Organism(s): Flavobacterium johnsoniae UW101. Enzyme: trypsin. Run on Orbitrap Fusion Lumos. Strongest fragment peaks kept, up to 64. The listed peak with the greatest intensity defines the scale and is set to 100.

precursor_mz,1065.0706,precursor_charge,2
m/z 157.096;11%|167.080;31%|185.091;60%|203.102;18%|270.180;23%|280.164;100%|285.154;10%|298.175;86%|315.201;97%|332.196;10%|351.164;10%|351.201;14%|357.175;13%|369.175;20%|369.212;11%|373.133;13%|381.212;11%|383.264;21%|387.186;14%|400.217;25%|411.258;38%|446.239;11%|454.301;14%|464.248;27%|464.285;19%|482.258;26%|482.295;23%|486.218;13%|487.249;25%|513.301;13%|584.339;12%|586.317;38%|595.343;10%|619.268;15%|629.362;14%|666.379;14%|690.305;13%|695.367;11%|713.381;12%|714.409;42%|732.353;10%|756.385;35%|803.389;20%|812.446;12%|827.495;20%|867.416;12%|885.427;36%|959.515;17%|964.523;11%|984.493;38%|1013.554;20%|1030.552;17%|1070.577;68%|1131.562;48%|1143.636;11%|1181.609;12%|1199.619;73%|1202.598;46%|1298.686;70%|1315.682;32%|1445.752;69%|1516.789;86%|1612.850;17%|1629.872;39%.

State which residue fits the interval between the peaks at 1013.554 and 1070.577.
The peaks are 57.023 apart, matching glycine (G) with residue mass 57.021.

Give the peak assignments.
315.201 = y(3), 1516.789 = y(15), 298.175 = y(3)-NH3, 1199.619 = y(12), 1298.686 = y(13), 1445.752 = y(14), 1070.577 = y(11), 185.091 = b(2)-H2O, 714.409 = y(7), 1629.872 = y(16), 411.258 = int(PSII), 586.317 = y(6), 482.258 = b(5)-H2O, 487.249 = y(5), 400.217 = int(KVGD), 482.295 = int(PSIIA), 369.175 = b(4)-H2O, 827.495 = y(8), 1013.554 = y(10), 203.102 = b(2), 1612.850 = y(16)-NH3, 629.362 = int(PSIIAF), 387.186 = b(4), 666.379 = b(7)-H2O, 357.175 = int(GGEI), 373.133 = int(EGGE), 1181.609 = y(12)-H2O, 157.096 = int(VG), 595.343 = b(6)-H2O, 332.196 = int(IAF)

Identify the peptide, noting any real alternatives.
* TTPSIIAFVEGGEIKVGDPAK, 0.99